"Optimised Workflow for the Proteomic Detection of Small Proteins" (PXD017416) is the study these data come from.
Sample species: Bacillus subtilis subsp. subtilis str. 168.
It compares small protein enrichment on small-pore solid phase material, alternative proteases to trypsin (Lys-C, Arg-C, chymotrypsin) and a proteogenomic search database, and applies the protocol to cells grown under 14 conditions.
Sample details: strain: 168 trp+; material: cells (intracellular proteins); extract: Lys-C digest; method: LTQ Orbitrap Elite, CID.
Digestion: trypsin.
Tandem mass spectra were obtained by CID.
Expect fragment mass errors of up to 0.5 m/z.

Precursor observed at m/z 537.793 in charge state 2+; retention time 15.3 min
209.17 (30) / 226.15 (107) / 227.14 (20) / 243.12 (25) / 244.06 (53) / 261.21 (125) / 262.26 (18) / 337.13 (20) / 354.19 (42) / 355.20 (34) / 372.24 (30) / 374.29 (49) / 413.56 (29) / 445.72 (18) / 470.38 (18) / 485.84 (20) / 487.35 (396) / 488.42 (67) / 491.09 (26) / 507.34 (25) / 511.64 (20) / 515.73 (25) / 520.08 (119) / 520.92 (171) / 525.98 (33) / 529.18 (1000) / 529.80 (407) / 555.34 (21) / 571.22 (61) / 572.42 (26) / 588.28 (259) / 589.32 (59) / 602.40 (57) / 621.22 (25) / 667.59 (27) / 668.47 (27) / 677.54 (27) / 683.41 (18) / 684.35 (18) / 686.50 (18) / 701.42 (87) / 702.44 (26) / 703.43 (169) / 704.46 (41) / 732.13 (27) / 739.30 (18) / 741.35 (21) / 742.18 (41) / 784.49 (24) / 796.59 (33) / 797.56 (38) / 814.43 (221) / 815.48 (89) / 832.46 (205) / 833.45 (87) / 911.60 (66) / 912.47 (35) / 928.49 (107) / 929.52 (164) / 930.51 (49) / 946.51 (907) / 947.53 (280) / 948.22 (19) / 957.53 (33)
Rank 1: KNETDLLNK
Assignment confidence: confident
Next best: none
Mods: none
Molecular formula: C45H79N13O17
Calculated monoisotopic mass: 1073.5717 Da
Matched intensity: 73%
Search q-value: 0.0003
Protein match: HTH-type transcriptional regulator ImmR (immR, P96631)
Order not shown by the fragments: none
Peak identities:
226.15	b2-NH3
261.21	y2
354.19	b3-H2O
372.24	b3
374.29	y3
487.35	y4
488.42	y4 M+1
529.18	precursor-H2O²⁺
571.22	b5-NH3
572.42	b5-NH3 M+1
588.28	b5
589.32	b5 M+1
602.40	y5
701.42	b6
702.44	b6 M+1
703.43	y6
704.46	y6 M+1
796.59	b7-H2O
814.43	b7
832.46	y7
833.45	y7 M+1
928.49	b8
929.52	y8-NH3
930.51	y8-NH3 M+1
946.51	y8
947.53	y8 M+1